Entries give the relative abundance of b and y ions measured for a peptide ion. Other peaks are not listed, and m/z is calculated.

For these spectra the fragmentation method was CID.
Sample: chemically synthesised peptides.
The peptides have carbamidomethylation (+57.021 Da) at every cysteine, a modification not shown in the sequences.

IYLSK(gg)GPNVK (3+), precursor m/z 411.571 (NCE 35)
147.113 20 y1
229.142 20 y4^2
257.653 20 y5^2
277.155 290 b2
360.224 60 y3
378.722 130 y6^2
388.719 50 b6^2
390.239 70 b3
422.238 180 y7^2
457.277 130 y4
477.271 40 b4
478.780 999 y8^2
494.267 10 b8^2
514.298 210 y5
543.801 20 b9^2
560.311 420 y9^2
756.436 10 y6
843.468 10 y7

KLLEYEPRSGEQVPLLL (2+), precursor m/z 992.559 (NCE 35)
455.323 170 y4
484.313 20 b4
554.391 20 y5
647.376 30 b5
715.867 50 b12^2
750.906 10 y13^2
765.402 170 b13^2
776.419 130 b6
813.928 90 b14^2
870.470 450 b15^2
871.970 30 y15^2
873.472 10 b7
927.012 999 b16^2
928.512 30 y16^2
1029.573 20 b8
1111.647 10 y10
1116.605 20 b9
1208.700 360 y11
1302.669 50 b11
1337.742 80 y12
1430.727 50 b12
1500.806 90 y13
1529.796 599 b13
1629.848 40 y14
1742.932 30 y15
1856.016 10 y16

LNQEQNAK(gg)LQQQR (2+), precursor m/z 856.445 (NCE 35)
303.178 110 y2
356.193 50 b3
431.236 370 y3
457.762 20 y6^2
485.235 90 b4
493.281 20 y7^2
559.295 739 y4
613.294 90 b5
614.331 40 y9^2
672.379 999 y5
678.853 40 y10^2
727.337 90 b6
742.882 160 y11^2
769.390 10 b12^2
798.374 170 b7
799.903 739 y12^2
914.517 539 y6
985.554 380 y7
1040.512 380 b8
1099.597 300 y8
1153.596 310 b9
1227.655 290 y9
1281.655 240 b10
1356.698 170 y10
1409.713 100 b11
1537.772 80 b12

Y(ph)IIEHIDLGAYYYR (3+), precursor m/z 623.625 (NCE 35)
332.658 110 y4^2
338.182 120 y2
357.121 80 b2
368.177 90 y5^2
396.687 70 y6^2
425.199 10 b6^2
453.229 90 y7^2
470.205 40 b3
482.712 110 b7^2
501.246 410 y3
510.743 90 y8^2
539.254 270 b8^2
567.285 70 y9^2
567.765 679 b9^2
599.248 100 b4
603.284 999 b10^2
635.814 20 y10^2
664.309 599 y4
684.815 280 b11^2
700.336 30 y11^2
735.346 240 y5
736.307 90 b5
756.878 120 y12^2
766.347 110 b12^2
792.367 320 y6
813.420 80 y13^2
847.879 50 b13^2
849.391 40 b6
905.452 40 y7
964.418 160 b7
1020.479 20 y8
1077.502 70 b8
1134.523 70 b9
1205.560 100 b10
1368.624 10 b11

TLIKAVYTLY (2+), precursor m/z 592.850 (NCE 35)
182.081 257 y1
215.139 242 b2
295.165 242 y2
328.223 91 b3
396.213 166 y3
429.242 45 y7^2
445.771 212 b8^2
456.318 106 b4
485.784 30 y8^2
502.313 787 b9^2
527.355 91 b5
542.326 121 y9^2
559.276 818 y4
626.424 923 b6
658.345 91 y5
729.382 61 y6
789.487 469 b7
857.477 212 y7
890.535 636 b8
970.561 348 y8
1003.619 999 b9

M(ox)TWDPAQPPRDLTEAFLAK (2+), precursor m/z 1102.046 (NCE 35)
478.302 20 y4
549.340 30 y5
550.197 40 b4
712.835 20 b12^2
718.286 20 b6
779.430 10 y7
827.452 999 y15^2
846.345 70 b7
863.399 50 b15^2
892.514 30 y8
936.933 20 b16^2
978.005 20 y17^2
993.475 50 b17^2
1007.541 20 y9
1028.529 30 y18^2
1040.451 30 b9
1260.695 10 y11
1311.579 20 b11
1357.747 100 y12
1424.663 10 b12
1653.896 40 y15
1654.753 80 b14

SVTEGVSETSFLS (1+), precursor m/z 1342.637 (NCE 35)
573.288 43 b6
770.357 114 y7
789.362 271 b8
869.425 43 y8
890.410 157 b9
926.447 43 y9
977.442 128 b10
1055.489 43 y10
1124.511 400 b11
1156.537 214 y11
1237.595 999 b12
1255.605 57 y12

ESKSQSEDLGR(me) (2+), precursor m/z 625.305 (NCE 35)
189.135 40 y1
246.156 80 y2
280.637 10 b5^2
324.153 20 b6^2
345.177 40 b3
359.240 749 y3
388.675 20 b7^2
409.704 20 y7^2
432.209 110 b4
446.188 10 b8^2
453.220 70 y8^2
474.267 230 y4
502.730 210 b9^2
517.267 799 y9^2
531.241 50 b10^2
560.267 949 b5
603.310 929 y5
647.299 20 b6
690.342 539 y6
776.342 50 b7
818.400 310 y7
891.369 340 b8
905.432 999 y8
1004.453 60 b9
1033.527 50 y9
1061.475 210 b10

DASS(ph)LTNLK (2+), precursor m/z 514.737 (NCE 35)
147.113 10 y1
187.071 140 b2
260.197 60 y2
274.103 60 b3
374.240 130 y3
421.705 290 y7^2
441.102 20 b4
457.223 999 y8^2
475.287 400 y4
554.186 10 b5
588.372 60 y5
655.233 30 b6
755.370 130 y6
769.276 30 b7
842.402 320 y7
882.360 40 b8

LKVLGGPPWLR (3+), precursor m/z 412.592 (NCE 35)
175.119 30 y1
242.186 50 b2
284.694 10 b6^2
286.171 60 y4^2
288.203 50 y2
333.221 290 b7^2
334.698 619 y5^2
341.255 20 b3
363.208 60 y6^2
381.747 30 b8^2
391.719 210 y7^2
448.261 40 y8^2
454.339 120 b4
474.282 160 y3
497.795 150 y9^2
511.360 30 b5
531.329 20 b10^2
561.843 50 y10^2
568.382 509 b6
571.335 999 y4
665.434 30 b7
668.388 30 y5
782.431 40 y7

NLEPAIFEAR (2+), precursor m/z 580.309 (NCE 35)
228.134 270 b2
246.156 10 y2
357.177 320 b3
375.199 20 y3
402.224 40 y7^2
466.745 70 y8^2
522.267 140 y4
523.287 60 y9^2
635.351 20 y5
638.351 80 b6
803.441 999 y7
914.462 20 b8
932.484 330 y8

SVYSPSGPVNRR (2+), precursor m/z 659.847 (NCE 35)
187.108 26 b2
331.220 77 y2
350.171 461 b3
393.222 77 y7^2
437.203 230 b4
441.749 743 y8^2
445.263 51 y3
485.265 666 y9^2
544.331 51 y4
566.797 999 y10^2
572.791 102 b11^2
616.331 230 y11^2
621.288 102 b6
641.384 512 y5
698.406 128 y6
785.438 154 y7
874.430 51 b9
882.490 384 y8
969.522 154 y9
1132.586 77 y10
1144.575 487 b11